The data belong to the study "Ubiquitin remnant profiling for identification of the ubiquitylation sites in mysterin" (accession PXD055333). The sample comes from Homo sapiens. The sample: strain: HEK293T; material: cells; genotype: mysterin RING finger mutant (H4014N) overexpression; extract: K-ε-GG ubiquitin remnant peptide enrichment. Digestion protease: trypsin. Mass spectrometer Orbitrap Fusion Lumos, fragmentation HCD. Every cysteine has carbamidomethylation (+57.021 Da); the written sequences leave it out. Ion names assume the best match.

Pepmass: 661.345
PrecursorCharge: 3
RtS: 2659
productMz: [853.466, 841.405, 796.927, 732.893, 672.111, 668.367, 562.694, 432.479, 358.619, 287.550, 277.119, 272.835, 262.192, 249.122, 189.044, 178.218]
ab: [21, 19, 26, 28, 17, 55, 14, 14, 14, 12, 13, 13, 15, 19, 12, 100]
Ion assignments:
y11++ 668.37
y12++ +E 732.89
y13++ +Q 796.93
y14++ +I 853.47
b2 +EF 277.12
a2 249.12
Best hit: EFIQEPAK[+114.0429]NRPGPQTR, probability 90%
Formula: C85H136N28O27
Monoisotopic mass: 1981.0130 Da
Share of listed intensity explained: 42%
Backbone bonds with an ion: 4 of 15
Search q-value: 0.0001
From protein: Protein arginine N-methyltransferase 5 (PRMT5, O14744)
Observed mass: 1981.013 Da